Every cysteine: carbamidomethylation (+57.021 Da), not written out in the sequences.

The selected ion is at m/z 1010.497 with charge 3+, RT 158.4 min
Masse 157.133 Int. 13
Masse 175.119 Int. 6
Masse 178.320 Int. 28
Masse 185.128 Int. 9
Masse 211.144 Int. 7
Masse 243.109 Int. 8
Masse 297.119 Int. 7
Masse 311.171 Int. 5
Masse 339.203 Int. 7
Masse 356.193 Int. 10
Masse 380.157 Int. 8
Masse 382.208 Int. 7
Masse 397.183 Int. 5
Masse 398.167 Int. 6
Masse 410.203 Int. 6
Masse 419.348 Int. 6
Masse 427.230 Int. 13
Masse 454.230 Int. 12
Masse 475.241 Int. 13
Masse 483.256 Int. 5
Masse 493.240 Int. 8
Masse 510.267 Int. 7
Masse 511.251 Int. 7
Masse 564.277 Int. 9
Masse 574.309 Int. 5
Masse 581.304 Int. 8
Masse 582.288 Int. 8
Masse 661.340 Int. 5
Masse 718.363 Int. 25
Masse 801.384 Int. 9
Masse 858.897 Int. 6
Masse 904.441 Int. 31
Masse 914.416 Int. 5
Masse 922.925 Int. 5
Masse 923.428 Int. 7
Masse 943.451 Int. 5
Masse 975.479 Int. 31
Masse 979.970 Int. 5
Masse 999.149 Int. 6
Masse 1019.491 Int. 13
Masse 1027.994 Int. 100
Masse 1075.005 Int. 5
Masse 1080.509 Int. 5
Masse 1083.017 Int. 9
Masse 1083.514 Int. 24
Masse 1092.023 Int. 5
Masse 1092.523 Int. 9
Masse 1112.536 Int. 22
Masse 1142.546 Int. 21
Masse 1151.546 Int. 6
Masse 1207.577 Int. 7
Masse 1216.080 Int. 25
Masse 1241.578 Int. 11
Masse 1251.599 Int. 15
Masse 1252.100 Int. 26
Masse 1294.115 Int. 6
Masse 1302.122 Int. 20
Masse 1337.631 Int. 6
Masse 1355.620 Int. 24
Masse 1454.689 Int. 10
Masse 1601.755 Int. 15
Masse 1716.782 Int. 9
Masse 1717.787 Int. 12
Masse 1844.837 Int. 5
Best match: ALGNATAFTQPLQDFVNEHAWGSVWNR
P(correct): 99%
Monoisotopic mass: 3028.4580 Da; Explained intensity: 83%; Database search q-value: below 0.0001; Observed mass: 3028.469 Da; Order not shown by the fragments: A1-L2, G3-N4, P11-L12, W25-N26
Peak identities: 175.12 (y1), 475.24 (y3), 574.31 (y4), 661.34 (y5), 718.36 (y6), 904.44 (y7), 1112.54 (y9), 1241.58 (y10), 1355.62 (y11), 1454.69 (y12), 1601.76 (y13), 801.38 (y13^2+), 1716.78 (y14), 858.90 (y14^2+), 1844.84 (y15), 922.93 (y15^2+), 1092.02 (y18^2+), 1142.55 (y19^2+), 1216.08 (y20^2+), 1251.60 (y21^2+), 1302.12 (y22^2+), 1337.63 (y23^2+), 185.13 (b2), 356.19 (b4), 427.23 (b5), 975.48 (b10), 1027.99 (b19^2+), 914.42 (y15-NH3^2+), 1083.02 (y18-H2O^2+), 1083.51 (y18-NH3^2+), 1207.58 (y20-NH3^2+), 410.20 (b5-NH3), 510.27 (b6-H2O), 511.25 (b6-NH3), 581.30 (b7-H2O), 582.29 (b7-NH3), 1019.49 (b19-NH3^2+), 157.13 (a2), 211.14 (PL internal), 243.11 (GNA internal), 339.20 (QPL internal), 454.23 (PLQD internal), 923.43 (y15^2+ 13C), 1092.52 (y18^2+ 13C), 1252.10 (y21^2+ 13C), 1717.79 (y14 13C)

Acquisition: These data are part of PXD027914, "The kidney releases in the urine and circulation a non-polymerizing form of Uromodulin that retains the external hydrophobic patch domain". The digesting enzyme was trypsin. Note that fragmentation was by HCD.